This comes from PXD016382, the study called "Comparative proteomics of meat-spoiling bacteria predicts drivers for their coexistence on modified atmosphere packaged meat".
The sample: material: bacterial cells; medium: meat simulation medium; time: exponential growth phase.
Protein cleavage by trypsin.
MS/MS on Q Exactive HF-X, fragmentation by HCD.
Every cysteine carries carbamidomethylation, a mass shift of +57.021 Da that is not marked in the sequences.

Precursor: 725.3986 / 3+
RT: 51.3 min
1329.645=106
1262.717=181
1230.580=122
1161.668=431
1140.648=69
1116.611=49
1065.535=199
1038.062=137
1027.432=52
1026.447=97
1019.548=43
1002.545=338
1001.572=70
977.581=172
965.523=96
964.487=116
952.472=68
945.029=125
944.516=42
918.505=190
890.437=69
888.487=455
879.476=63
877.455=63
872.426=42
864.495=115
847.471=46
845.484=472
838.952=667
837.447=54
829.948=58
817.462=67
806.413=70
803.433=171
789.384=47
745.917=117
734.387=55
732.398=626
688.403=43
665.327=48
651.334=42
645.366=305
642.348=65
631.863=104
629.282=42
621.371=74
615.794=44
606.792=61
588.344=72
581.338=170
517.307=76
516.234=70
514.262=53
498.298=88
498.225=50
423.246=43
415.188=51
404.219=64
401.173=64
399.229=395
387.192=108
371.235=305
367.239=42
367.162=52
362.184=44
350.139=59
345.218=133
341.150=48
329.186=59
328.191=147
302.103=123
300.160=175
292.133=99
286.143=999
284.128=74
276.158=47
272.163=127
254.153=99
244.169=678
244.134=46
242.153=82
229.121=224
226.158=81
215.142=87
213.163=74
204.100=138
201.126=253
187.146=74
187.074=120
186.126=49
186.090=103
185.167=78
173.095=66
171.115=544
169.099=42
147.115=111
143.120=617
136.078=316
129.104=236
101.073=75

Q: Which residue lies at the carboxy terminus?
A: Lysine (K).

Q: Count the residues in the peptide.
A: A total of 20 residues.

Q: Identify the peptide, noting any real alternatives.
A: VADLVADDITPVKTDLYTPK [high]

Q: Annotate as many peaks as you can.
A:
y1-H2O+: 129.104
Y immonium: 136.078
a2+: 143.120
y1+: 147.115
b2+: 171.115
internal LV-CO: 185.167
internal AD: 187.074
internal IT-CO: 187.146
internal DL-CO: 201.126
internal LV: 213.163
internal IT: 215.142
y2-H2O+: 226.158
internal DL: 229.121
y2+: 244.169
b3+: 286.143
internal ADL: 300.160
internal ADD: 302.103
y3-NH3+: 328.191
y3+: 345.218
a4+: 371.235
b4+: 399.229
internal VADD: 401.173
internal ADDI: 415.188
b5+: 498.298
y10++: 581.338
y5+: 621.371
y11++: 631.863
y12++: 688.403
y13++: 745.917
y14++: 803.433
y15-H2O++: 829.948
y7+: 837.447
y15++: 838.952
y16-H2O++: 879.476
y16++: 888.487
y17++: 945.029
y18++: 1002.545
y19++: 1038.062
y10+: 1161.668
y11+: 1262.717
Probable co-eluting peptide: GITITSAATTAEWK, charge 2, m/z 725.39; its peaks: b3+ 272.163, y7+ 806.413, y8+ 877.455, y9+ 964.487, y10+ 1065.535